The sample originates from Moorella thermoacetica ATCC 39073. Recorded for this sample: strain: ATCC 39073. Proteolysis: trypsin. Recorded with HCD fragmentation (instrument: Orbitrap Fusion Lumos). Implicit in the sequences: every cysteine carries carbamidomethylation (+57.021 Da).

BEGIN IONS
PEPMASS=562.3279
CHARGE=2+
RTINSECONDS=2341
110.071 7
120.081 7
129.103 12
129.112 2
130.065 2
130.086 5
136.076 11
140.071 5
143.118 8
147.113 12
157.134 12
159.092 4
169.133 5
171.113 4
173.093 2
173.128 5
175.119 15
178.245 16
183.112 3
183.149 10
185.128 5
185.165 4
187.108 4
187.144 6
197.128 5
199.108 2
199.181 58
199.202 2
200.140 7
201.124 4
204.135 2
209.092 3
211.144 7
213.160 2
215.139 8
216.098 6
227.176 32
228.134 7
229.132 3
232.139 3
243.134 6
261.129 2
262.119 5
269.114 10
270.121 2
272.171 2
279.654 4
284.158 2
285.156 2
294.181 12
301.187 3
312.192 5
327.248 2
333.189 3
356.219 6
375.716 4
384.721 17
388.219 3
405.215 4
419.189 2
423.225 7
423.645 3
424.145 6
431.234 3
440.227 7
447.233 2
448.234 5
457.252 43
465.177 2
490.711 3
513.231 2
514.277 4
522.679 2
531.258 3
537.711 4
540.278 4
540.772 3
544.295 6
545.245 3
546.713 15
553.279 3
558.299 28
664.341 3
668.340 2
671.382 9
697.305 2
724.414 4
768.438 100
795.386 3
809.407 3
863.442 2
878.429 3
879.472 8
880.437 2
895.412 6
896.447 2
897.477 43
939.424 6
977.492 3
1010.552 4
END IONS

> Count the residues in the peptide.
Residue count: 10.

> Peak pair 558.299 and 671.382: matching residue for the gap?
Difference 113.083, in line with leucine or isoleucine (L/I) (residue mass 113.084).

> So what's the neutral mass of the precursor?
That works out to 1122.641 Da: (m/z − 1.00728) × 2.

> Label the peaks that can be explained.
| m/z | ion |
|---|---|
| 171.113 | int. TP-CO |
| 175.119 | y1 |
| 183.149 | int. PI-CO |
| 187.144 | int. IT-CO |
| 197.128 | int. IT-H2O |
| 199.108 | int. TP |
| 199.181 | a2 |
| 211.144 | int. PI |
| 215.139 | int. IT |
| 227.176 | b2 |
| 243.134 | int. IE |
| 279.654 | y5++ |
| 294.181 | int. PIT-H2O |
| 312.192 | int. PIT |
| 356.219 | b3 |
| 375.716 | y7-H2O++ |
| 384.721 | y7++ |
| 440.227 | y4-NH3 |
| 457.252 | y4 |
| 558.299 | y5 |
| 671.382 | y6 |
| 768.438 | y7 |
| 879.472 | y8-H2O |
| 897.477 | y8 |

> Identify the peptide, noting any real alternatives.
LIEPITPGQR (high, 99%)

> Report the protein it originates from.
Subtilase family protein (Moth_0292, Q2RLR3), residues 15 to 24.

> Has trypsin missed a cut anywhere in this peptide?
There are none.